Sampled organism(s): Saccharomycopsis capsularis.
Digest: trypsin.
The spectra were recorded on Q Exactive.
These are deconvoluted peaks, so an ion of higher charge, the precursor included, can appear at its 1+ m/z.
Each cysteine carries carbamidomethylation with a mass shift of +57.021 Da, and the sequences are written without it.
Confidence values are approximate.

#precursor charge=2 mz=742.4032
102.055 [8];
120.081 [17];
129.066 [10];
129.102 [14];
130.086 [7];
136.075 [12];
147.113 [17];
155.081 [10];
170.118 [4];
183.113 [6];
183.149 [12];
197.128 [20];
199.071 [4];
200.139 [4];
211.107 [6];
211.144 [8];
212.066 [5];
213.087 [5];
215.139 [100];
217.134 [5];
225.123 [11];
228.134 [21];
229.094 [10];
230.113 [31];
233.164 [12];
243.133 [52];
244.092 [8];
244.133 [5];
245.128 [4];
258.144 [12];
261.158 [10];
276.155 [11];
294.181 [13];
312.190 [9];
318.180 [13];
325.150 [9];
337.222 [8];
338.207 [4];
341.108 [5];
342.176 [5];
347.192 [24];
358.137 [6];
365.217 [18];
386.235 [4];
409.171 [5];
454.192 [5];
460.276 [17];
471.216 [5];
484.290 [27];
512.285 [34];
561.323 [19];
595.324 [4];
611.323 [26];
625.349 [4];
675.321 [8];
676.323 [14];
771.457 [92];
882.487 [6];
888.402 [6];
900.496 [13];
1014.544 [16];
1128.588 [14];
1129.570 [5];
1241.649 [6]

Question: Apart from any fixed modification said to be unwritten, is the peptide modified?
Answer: No, there is none to report.

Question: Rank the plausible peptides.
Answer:
- EILNNEPLTLAEK	very high

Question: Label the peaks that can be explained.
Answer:
102.055,a1
129.102,y1-H2O
130.086,y1-NH3
147.113,y1
183.149,int(PL-CO)
200.139,int(LN-CO)
211.144,int(PL)
215.139,a2
225.123,b2-H2O
228.134,int(LN)
229.094,int(NN)
243.133,b2
244.092,int(NE)
258.144,y2-H2O
276.155,y2
294.181,int(PLT-H2O)
312.190,int(PLT)
338.207,b3-H2O
342.176,int(LNN)
347.192,y3
358.137,int(NNE)
386.235,y7^2
460.276,y4
471.216,int(LNNE)
561.323,y5
771.457,y7
882.487,y8-H2O
900.496,y8
1014.544,y9
1128.588,y10